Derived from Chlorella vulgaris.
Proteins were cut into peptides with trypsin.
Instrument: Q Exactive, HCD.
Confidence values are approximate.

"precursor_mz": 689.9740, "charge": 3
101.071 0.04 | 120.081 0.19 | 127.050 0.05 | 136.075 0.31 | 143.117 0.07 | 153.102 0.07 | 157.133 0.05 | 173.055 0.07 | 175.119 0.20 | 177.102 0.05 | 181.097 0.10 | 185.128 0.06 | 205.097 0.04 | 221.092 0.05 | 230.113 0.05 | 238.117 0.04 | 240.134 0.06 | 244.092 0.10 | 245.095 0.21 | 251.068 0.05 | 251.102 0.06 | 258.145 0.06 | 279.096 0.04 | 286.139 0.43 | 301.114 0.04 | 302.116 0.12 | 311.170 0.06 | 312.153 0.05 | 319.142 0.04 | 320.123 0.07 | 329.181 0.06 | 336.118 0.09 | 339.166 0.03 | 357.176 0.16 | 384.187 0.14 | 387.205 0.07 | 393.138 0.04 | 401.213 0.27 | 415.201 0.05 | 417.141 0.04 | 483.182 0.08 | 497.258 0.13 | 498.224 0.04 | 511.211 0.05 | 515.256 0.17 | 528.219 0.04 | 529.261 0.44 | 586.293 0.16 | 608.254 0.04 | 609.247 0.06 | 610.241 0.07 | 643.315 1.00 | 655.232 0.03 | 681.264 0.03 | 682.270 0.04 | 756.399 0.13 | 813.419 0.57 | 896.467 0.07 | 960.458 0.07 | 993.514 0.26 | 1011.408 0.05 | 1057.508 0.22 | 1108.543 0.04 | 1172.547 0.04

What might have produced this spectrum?
GDLAGDYGFDPM(ox)GLGANPER
Match probability: 99%

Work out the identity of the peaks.
120.08 Imm-F; 136.08 Imm-Y; 157.13 internal-LA-CO; 173.06 b2; 175.12 y1; 177.10 internal-GF-CO; 185.13 internal-LA; 205.10 internal-GF; 221.09 internal-YG; 244.09 internal-AGD; 245.10 internal-PM(ox); 251.10 internal-DY-CO; 258.15 a3; 279.10 internal-DY; 286.14 b3; 302.12 internal-PM(ox)G; 320.12 internal-GFD; 329.18 a4; 336.12 internal-GDY; 339.17 b4-H2O; 357.18 b4; 384.19 y3-NH3; 393.14 internal-GDYG; 401.21 y3; 415.20 internal-PM(ox)GL; 417.14 internal-DPM(ox)G; 497.26 y10-CH4SO²⁺; 511.21 b6-H2O; 515.26 y4; 529.26 y10²⁺; 586.29 y5; 643.32 y6; 756.40 y7; 813.42 y8; 960.46 y9; 993.51 y10-CH4SO; 1011.41 b10; 1057.51 y10; 1108.54 y11-CH4SO

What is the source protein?
Chlorophyll a-b binding protein, chloroplastic (D9Q98_003933, A0A9D4TRC3), residues 52 to 71.

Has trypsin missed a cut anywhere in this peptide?
Zero missed sites.

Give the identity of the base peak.
It is y6 at m/z 643.315: the last 6 residues (GANPER), charge 1+.